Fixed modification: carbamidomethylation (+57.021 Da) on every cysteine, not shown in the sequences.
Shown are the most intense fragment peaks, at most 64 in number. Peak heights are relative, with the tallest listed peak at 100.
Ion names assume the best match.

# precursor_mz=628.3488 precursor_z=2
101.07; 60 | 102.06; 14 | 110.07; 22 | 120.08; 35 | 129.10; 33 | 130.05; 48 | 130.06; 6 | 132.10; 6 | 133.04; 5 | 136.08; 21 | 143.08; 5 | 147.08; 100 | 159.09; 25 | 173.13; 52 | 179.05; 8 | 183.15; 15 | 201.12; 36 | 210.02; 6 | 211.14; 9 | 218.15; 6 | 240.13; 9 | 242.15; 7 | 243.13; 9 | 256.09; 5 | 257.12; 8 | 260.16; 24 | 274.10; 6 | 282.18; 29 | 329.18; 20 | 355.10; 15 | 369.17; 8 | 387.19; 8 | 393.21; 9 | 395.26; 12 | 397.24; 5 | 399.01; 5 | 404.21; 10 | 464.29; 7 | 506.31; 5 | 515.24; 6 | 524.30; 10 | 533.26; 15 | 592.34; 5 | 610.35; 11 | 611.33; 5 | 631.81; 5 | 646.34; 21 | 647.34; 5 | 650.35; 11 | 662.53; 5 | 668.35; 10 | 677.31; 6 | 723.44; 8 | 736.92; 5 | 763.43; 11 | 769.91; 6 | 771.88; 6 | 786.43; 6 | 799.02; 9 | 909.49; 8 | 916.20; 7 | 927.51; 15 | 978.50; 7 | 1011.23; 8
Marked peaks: 147.08 y1 +Q, 260.16 y2 +L, 404.21 y4 +GS, 533.26 y5 +E, 646.34 y6 +L, 927.51 y9 +PLA, 201.12 b2 +SL, 329.18 b3 +Q, 610.35 b6 +PLA, 723.44 b7 +L, 909.49 b9 +EG, 130.05 y1-NH3, 242.15 y2-H2O, 243.13 y2-NH3, 387.19 y4-NH3, 515.24 y5-H2O, 592.34 b6-H2O, 173.13 a2, 183.15 internal PL-CO, 211.14 internal PL, 256.09 internal EGS-H2O, 274.10 internal EGS, 282.18 internal PLA, 395.26 internal PLAL, 524.30 internal PLALE, 101.07 immonium Q, 102.06 immonium E
Matches: {"SLQPLALEGSLQ": 0.99}
Theoretical neutral mass: 1254.6820 Da | Backbone bonds with an ion: 8 of 11 | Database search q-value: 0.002 | Protein match: Insulin (INS, P01308) | Residues: 76-87 | Species: Homo sapiens | Order not shown by the fragments: S1-L2, P4-A6

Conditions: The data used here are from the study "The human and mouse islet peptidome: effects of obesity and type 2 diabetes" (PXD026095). Organisms in this study: Homo sapiens and Mus musculus. No protease was added before measurement. The mass spectrometer was Q Exactive.